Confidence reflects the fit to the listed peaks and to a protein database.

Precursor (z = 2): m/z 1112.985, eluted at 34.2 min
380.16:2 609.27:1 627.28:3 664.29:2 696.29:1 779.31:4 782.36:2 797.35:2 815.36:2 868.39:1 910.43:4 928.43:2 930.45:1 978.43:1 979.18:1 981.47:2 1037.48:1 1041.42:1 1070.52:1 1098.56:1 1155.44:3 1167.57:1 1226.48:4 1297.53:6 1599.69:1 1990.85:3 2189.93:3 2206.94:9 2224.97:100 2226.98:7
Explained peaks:
ion	m/z
y6	664.29
y7 +D	779.31
y9 +DF	1041.42
y10 +N	1155.44
y11 +A	1226.48
y12 +A	1297.53
y18	1990.85
b5	627.28
b7 +ST	815.36
b8 +I	928.43
b10 +AA	1070.52
b3-18	380.16
b5-18	609.27
b6-18	696.29
b7-18	797.35
b8-18	910.43
b9-18	981.47
p	2224.97
Best hit: FSYTQSTIAANDFDSDETGR (90%)
Explained intensity: 82% | Bonds covered: 9 of 19 | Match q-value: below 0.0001 | Protein match: DUF6089 domain-containing protein (SAMN05444388_101220, A0A1M5G1Z7) | Organism: Flavobacterium johnsoniae | Measured neutral mass: 2223.955 Da | Order not fixed by the main ion series: F1-S2, Y3-Q5, S6-T7, D12-F13, S15-R20

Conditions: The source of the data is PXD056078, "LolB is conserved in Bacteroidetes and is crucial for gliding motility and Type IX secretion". organism=Flavobacterium johnsoniae. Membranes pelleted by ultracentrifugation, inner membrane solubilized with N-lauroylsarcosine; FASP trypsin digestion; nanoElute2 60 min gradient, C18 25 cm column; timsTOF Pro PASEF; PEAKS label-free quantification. Digestion was done with trypsin. These spectra were measured on timsTOF Pro.